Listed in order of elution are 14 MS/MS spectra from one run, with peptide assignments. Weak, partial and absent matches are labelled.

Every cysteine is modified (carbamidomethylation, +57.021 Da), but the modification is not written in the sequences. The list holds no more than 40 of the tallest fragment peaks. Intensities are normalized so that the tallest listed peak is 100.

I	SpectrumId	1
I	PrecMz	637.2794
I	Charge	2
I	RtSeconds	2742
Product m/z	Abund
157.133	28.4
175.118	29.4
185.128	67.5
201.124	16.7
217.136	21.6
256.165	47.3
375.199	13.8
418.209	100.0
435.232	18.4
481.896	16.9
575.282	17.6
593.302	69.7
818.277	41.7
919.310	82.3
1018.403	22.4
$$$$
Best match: LAAVTSSGDASSDA, carrying a sodium ion in place of a proton (+21.982 Da) at an undetermined site
Reliability: 40%
Alternative assignments: none found
Peak annotations: 157.133: a2; 185.128: b2; 201.124: internal VT; 256.165: b3; 818.277: y9

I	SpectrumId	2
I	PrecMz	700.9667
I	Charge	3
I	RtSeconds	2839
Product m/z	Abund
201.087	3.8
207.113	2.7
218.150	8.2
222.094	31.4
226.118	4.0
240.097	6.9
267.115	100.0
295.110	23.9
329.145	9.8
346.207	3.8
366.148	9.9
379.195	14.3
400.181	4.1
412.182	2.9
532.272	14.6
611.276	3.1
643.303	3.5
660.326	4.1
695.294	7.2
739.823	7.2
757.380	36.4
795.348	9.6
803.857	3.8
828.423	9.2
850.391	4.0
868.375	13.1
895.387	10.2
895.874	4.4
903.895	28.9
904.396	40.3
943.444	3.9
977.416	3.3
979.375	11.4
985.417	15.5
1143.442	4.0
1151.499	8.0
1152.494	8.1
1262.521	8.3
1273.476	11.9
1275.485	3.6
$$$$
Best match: MYAEQAQQGEDAPQGEQAK plus a sodium ion in place of a proton (+21.982 Da), site not determined
Reliability: 90%
Alternative assignments: none found
Peak annotations: 201.087: internal AE; 218.150: y2; 226.118: internal PQ; 267.115: a2; 295.110: b2; 329.145: internal AEQ; 346.207: y3; 366.148: b3; 379.195: y7^2; 400.181: internal AEQA; 412.182: internal DAPQ; 532.272: y5; 611.276: internal PQGEQA; 643.303: y6-17; 660.326: y6; 695.294: prec-17^3; 739.823: y14^2; 757.380: y7; 795.348: y15-17^2; 803.857: y15^2; 828.423: y8; 868.375: y16^2; 895.387: y17-17^2; 903.895: y17^2; 904.396: y17^2 13C; 943.444: y9; 985.417: y18^2; 1151.499: y11; 1152.494: y11 13C; 1262.521: y12-17; 1273.476: b11

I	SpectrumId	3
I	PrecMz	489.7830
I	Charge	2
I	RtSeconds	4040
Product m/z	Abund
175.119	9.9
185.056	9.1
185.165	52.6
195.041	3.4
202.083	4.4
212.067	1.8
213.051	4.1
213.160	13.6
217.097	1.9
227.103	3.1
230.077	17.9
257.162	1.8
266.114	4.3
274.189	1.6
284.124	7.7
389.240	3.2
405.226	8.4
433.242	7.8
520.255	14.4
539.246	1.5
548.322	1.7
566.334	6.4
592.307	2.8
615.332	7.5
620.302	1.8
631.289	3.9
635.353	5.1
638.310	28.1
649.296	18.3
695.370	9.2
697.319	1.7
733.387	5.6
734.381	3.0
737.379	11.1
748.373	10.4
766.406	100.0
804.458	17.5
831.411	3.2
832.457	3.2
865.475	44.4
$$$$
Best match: IVAEQLGVK with a sodium ion in place of a proton (+21.982 Da) (unlocalised)
Reliability: 90%
Alternative assignments: none found
Peak annotations: 185.165: a2; 213.160: b2; 433.242: y8^2; 695.370: y6; 733.387: b7; 766.406: y7; 804.458: a8; 832.457: b8; 865.475: y8

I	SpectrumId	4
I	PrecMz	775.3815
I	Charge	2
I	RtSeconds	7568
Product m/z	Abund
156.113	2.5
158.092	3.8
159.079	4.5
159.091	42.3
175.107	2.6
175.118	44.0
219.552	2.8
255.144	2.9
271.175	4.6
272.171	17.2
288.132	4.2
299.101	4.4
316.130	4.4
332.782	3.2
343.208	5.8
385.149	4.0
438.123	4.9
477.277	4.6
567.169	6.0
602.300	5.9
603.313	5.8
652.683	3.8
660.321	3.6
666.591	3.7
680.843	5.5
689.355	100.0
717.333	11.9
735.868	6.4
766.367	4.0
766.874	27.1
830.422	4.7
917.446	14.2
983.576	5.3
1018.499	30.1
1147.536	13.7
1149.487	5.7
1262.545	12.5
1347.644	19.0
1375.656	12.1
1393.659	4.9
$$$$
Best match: no reliable match

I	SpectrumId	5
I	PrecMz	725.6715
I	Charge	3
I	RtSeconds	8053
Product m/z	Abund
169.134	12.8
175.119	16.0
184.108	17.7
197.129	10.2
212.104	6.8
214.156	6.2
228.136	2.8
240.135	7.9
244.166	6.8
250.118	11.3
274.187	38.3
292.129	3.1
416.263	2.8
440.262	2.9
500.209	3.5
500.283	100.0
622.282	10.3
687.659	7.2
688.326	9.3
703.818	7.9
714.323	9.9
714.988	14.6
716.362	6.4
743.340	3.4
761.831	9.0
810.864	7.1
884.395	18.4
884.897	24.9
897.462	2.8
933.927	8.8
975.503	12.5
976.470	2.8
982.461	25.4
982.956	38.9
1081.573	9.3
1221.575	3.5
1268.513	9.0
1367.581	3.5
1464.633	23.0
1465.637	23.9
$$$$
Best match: NPPVFVYDTSGPYTDPEVR, carrying a sodium ion in place of a proton (+21.982 Da) at an undetermined site
Reliability: 90%
Alternative assignments: none found
Peak annotations: 169.134: internal PV-28; 175.119: y1; 184.108: a2; 197.129: internal PV; 212.104: b2; 274.187: y2; 292.129: b3-17; 500.283: y4; 687.659: y18^3; 716.362: y6; 743.340: internal PVFVYD[Cation:Na]; 810.864: y14^2; 884.395: y15^2; 884.897: y15^2 13C; 933.927: y16^2; 976.470: y8; 982.461: y17^2; 982.956: y17^2 13C; 1221.575: y11

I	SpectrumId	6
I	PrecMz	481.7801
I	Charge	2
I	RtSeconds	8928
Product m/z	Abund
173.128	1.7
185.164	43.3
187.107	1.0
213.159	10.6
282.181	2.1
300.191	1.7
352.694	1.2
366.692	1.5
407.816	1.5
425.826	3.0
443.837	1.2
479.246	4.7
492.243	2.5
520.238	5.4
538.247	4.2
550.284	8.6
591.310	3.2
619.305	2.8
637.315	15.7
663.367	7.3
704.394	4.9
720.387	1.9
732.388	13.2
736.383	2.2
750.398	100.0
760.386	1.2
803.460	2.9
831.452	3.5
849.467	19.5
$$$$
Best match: IVSLAPEVL plus a sodium ion in place of a proton (+21.982 Da), site not determined
Reliability: 90%
Alternative assignments: none found
Peak annotations: 185.164: a2; 187.107: internal VS; 213.159: b2; 282.181: b3-18; 300.191: b3; 479.246: y4; 550.284: y5; 663.367: y6; 704.394: a7; 732.388: b7; 750.398: y7; 803.460: a8; 831.452: b8; 849.467: y8

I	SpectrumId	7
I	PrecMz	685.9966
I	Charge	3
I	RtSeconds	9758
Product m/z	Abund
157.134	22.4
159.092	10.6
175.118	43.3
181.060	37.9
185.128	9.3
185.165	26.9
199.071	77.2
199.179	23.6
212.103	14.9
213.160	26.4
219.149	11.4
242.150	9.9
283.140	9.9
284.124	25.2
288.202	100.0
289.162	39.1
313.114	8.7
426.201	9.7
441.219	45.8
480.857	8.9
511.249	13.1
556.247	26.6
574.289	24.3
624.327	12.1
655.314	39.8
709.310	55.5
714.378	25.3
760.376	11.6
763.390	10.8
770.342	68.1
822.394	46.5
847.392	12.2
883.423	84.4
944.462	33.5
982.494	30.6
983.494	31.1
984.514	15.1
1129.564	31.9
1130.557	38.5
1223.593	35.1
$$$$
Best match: FGSQFYVPNAPSWGLDNR at M+1
Reliability: 90%
Alternative assignments: none found
Peak annotations: 159.092: W immonium; 175.118: y1; 289.162: y2; 574.289: y5; 760.376: y6; 847.392: y7; 944.462: y8

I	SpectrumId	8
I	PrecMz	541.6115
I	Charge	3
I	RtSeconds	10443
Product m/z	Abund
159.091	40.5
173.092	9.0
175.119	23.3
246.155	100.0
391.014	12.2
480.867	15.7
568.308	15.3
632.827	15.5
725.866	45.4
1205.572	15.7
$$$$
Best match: TAWEGILVEQLDAR, carrying a sodium ion in place of a proton (+21.982 Da) at an undetermined site
Reliability: 40%
Alternative assignments: none found
Peak annotations: 159.091: W immonium; 173.092: b2; 175.119: y1; 246.155: y2; 568.308: y10^2; 632.827: y11^2; 725.866: y12^2

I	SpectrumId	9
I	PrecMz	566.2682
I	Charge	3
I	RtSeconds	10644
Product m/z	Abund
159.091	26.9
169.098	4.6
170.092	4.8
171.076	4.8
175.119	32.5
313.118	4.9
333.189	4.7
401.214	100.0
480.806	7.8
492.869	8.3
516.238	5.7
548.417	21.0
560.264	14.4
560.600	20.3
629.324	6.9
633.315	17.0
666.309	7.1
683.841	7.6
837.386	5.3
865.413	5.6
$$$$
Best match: unknown

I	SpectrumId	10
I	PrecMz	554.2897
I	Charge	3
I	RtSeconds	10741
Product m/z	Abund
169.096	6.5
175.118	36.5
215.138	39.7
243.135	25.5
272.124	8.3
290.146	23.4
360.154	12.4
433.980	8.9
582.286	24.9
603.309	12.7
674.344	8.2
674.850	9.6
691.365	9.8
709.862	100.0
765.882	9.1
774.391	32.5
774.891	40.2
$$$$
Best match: IEAALPAALADLAEDR and a sodium ion in place of a proton (+21.982 Da), position not fixed by the fragments
Reliability: 40%
Alternative assignments: none found
Peak annotations: 169.096: internal PA; 175.118: y1; 215.138: a2; 243.135: b2; 272.124: internal EAA; 290.146: y2; 582.286: y11^2; 603.309: y5; 674.344: y13^2; 674.850: y13^2 13C; 709.862: y14^2; 765.882: y15-17^2; 774.391: y15^2; 774.891: y15^2 13C

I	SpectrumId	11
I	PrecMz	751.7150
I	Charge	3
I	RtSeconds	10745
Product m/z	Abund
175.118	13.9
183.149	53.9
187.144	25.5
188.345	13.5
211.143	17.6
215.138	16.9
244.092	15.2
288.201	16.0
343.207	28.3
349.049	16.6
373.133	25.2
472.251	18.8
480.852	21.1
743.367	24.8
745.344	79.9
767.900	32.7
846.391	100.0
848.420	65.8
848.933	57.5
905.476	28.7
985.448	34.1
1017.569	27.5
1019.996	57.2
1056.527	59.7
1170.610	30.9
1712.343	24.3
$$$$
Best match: LTDDLYLEVLPITGSEEAPR with a sodium ion in place of a proton (+21.982 Da) (unlocalised)
Reliability: 40%
Alternative assignments: none found
Peak annotations: 175.118: y1; 183.149: internal LP-28; 187.144: a2; 211.143: internal LP; 215.138: b2; 343.207: y3; 472.251: y4; 745.344: y7; 846.391: y8; 848.420: y15^2; 985.448: b8; 1019.996: y18^2; 1056.527: y10

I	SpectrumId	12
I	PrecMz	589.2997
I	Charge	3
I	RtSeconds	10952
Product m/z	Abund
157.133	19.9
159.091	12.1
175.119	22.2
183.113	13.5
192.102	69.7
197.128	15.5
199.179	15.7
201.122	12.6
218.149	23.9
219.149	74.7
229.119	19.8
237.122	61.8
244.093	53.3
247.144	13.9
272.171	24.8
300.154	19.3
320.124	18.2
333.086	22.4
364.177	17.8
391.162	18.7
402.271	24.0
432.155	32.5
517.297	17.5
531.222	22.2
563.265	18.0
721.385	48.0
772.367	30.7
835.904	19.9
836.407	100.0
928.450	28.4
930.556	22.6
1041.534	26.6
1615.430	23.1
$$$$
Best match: VGCDVITAIDGFDALAK at M+1
Reliability: 90%
Alternative assignments: none found
Peak annotations: 201.122: y2-17; 218.149: y2; 300.154: internal AID; 320.124: internal DGF; 333.086: internal GCD; 391.162: internal GFDA; 402.271: y4; 432.155: b4; 517.297: y5; 531.222: b5; 721.385: y7; 836.407: y8

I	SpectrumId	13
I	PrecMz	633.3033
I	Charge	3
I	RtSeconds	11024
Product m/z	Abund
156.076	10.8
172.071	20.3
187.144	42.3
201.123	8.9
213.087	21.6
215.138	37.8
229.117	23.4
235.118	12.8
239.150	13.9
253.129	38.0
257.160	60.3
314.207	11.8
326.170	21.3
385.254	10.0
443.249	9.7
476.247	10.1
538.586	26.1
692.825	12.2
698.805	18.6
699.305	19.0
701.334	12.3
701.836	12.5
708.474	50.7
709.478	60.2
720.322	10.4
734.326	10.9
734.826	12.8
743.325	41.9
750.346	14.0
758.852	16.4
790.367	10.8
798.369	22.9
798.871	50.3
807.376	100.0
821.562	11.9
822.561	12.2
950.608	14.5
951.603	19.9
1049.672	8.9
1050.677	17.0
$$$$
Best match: GGGIPDLIAIYQDASGNAK with a calcium ion in place of two protons (+37.947 Da) (unlocalised)
Reliability: 30%
Alternative assignments: none found
Peak annotations: 172.071: b3; 201.123: y2-17; 326.170: internal IPD; 476.247: y5; 692.825: y13-17^2; 701.334: y13^2; 701.836: y13^2 13C; 750.346: y14-17^2; 758.852: y14^2; 798.369: y15-18^2; 798.871: y15-17^2; 807.376: y15^2

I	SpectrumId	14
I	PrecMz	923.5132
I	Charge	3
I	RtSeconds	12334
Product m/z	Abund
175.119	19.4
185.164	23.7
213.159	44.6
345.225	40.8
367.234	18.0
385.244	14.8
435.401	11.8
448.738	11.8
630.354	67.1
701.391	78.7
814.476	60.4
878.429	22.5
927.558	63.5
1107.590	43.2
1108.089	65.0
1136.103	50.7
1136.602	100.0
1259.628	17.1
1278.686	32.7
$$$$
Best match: IVATLGPASNSPEVLEQLILAGIDVAR with a sodium ion in place of a proton (+21.982 Da) (unlocalised)
Reliability: 40%
Alternative assignments: none found
Peak annotations: 175.119: y1; 185.164: a2; 213.159: b2; 345.225: y3; 367.234: b4-18; 385.244: b4; 630.354: y6; 701.391: y7; 814.476: y8; 927.558: y9; 1107.590: y21^2; 1108.089: y21^2 13C; 1136.103: y22^2; 1136.602: y22^2 13C; 1259.628: b13; 1278.686: y25^2

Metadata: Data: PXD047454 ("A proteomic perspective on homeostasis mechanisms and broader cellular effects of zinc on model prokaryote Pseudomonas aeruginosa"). The sample material stems from Pseudomonas aeruginosa PAO1. Proteomic study of how zinc availability affects Pseudomonas aeruginosa, comparing cultures grown in M9 minimal medium with or without 14.2 µM added Zn2+. Strain MPAO1 and a cntM knockout unable to make the zinc-complexing metabolite pseudopaline were used, with biological triplicates analysed by both DDA and DIA. Recorded for this sample: material: cells; medium: M9 minimal medium; time: 16 h (mid-log phase). Proteins were cut into peptides with trypsin. Acquired on Q Exactive.